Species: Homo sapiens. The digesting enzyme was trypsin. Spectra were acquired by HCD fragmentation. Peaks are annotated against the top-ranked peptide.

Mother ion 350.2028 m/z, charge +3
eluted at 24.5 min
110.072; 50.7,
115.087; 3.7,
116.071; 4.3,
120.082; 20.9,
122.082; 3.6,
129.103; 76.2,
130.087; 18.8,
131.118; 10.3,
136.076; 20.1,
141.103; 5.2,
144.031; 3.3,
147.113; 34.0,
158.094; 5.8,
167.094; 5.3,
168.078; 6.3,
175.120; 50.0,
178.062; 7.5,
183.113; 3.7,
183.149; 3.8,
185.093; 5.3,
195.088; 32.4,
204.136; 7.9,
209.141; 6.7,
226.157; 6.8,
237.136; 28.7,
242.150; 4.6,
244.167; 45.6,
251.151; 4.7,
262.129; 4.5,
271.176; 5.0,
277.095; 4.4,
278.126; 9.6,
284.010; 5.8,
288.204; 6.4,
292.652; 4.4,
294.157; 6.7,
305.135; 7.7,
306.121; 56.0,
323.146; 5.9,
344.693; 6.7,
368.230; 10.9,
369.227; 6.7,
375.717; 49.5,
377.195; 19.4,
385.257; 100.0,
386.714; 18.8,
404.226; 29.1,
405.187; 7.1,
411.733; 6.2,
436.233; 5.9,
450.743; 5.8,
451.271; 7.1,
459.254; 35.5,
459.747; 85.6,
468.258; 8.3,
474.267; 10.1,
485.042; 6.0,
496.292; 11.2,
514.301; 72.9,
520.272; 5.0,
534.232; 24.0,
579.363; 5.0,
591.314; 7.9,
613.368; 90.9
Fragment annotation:
110.072,imm. H
158.094,y1-NH3
167.094,GH-CO internal
175.120,y1
195.088,GH internal
209.141,HV-CO internal
237.136,HV internal
242.150,b2
271.176,a3
288.204,y2
294.157,GHV internal
323.146,QGH internal
368.230,y3-NH3
375.717,y6^2
385.257,y3
404.226,y7^2
436.233,b4
459.254,y8-H2O^2
459.747,y8-NH3^2
468.258,y8^2
496.292,y4-H2O
514.301,y4
613.368,y5
Assignment: LQGHVEPLR
Estimated confidence: 99%
Cleavages seen: 8 of 8
Protein match: E3 ubiquitin-protein ligase TRIM41 (TRIM41, Q8WV44)
Residues: 274-282
Residues the ladder does not order: none